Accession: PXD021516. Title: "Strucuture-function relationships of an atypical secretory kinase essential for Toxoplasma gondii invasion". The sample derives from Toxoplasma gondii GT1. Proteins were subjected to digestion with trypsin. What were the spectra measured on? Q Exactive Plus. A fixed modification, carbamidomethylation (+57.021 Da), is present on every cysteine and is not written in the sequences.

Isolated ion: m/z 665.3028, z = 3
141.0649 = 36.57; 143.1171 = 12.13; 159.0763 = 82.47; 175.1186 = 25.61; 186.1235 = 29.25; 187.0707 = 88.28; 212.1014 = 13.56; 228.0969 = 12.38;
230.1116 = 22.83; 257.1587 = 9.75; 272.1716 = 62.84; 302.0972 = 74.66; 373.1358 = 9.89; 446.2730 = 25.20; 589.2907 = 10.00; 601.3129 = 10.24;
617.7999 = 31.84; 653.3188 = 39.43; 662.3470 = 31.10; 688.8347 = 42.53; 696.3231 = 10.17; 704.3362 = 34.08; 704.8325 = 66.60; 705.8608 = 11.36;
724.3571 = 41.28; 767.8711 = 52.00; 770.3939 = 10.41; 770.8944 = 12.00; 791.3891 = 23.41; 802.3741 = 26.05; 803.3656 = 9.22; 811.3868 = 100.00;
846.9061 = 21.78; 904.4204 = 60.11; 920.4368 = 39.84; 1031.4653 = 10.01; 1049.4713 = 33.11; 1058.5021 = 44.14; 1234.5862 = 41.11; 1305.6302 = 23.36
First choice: GEDASSAAAGKEEESESLAR
Conf.: 0.99
Lower-ranked matches: none
PTMs: none
Precursor error: -0.3 ppm
Explained intensity: 73%
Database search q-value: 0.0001
Source protein: Uncharacterized protein (TGGT1_252340, S7UNE9)
Species: Toxoplasma gondii
Measured neutral mass: 1992.887 Da
Ion assignments: 175.1186 y1, 446.2730 y4, 662.3470 y6, 791.3891 y7, 920.4368 y8, 1049.4713 y9, 589.2907 y10++, 1234.5862 y11, 617.7999 y11++, 1305.6302 y12, 653.3188 y12++, 688.8347 y13++, 724.3571 y14++, 767.8711 y15++, 811.3868 y16++, 846.9061 y17++, 904.4204 y18++, 187.0707 b2, 302.0972 b3, 373.1358 b4, 1031.4653 y9-H2O, 159.0763 a2, 186.1235 int(GK), 212.1014 int(SAA-H2O), 230.1116 int(SAA), 257.1587 int(AGK)